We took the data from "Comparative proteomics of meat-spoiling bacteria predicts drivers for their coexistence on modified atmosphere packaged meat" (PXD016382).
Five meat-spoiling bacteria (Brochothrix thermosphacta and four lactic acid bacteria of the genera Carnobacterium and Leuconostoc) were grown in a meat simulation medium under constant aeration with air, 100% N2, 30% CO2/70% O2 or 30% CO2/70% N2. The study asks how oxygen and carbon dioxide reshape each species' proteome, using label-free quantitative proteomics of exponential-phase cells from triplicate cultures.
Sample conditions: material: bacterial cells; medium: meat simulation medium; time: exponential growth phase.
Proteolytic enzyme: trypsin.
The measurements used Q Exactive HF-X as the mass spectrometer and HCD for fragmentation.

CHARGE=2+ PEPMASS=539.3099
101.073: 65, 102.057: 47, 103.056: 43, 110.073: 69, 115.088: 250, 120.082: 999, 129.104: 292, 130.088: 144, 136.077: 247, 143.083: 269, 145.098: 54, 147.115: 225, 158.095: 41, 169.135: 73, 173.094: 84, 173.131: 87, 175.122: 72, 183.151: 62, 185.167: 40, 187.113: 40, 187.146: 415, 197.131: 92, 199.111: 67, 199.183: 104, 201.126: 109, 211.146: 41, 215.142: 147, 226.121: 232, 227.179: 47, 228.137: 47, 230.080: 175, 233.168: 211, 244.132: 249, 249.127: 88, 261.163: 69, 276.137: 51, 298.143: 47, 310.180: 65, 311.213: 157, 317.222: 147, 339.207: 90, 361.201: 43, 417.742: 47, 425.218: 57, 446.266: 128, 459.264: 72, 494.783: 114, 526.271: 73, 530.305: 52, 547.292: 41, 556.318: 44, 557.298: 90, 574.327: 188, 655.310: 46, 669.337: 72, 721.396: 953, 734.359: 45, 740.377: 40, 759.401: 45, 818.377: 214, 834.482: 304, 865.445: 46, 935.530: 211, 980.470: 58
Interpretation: AATLFQEGLK
Est. probability: 0.99
Also possible: none close
PTMs: none
Chemical formula: C49H80N12O15
Error: +17.3 ppm
Bonds covered: 7 of 9
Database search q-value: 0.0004
Neutral mass: 1076.605 Da
Fragment matches: 101.073 -> Q immonium; 102.057 -> E immonium; 115.088 -> a2; 120.082 -> F immonium; 129.104 -> y1-H2O; 130.088 -> y1-NH3; 143.083 -> b2; 145.098 -> int AT-CO; 147.115 -> y1; 173.094 -> int AT; 187.146 -> int TL-CO; 197.131 -> int TL-H2O; 215.142 -> int TL; 226.121 -> b3-H2O; 233.168 -> int LF-CO; 244.132 -> b3; 261.163 -> int LF; 276.137 -> int FQ; 317.222 -> y3; 339.207 -> b4-H2O; 361.201 -> y6 2+; 417.742 -> y7 2+; 446.266 -> y4; 459.264 -> y8-H2O 2+; 494.783 -> y9-H2O 2+; 530.305 -> precursor-H2O 2+; 556.318 -> y5-H2O; 557.298 -> y5-NH3; 574.327 -> y5; 721.396 -> y6; 834.482 -> y7; 935.530 -> y8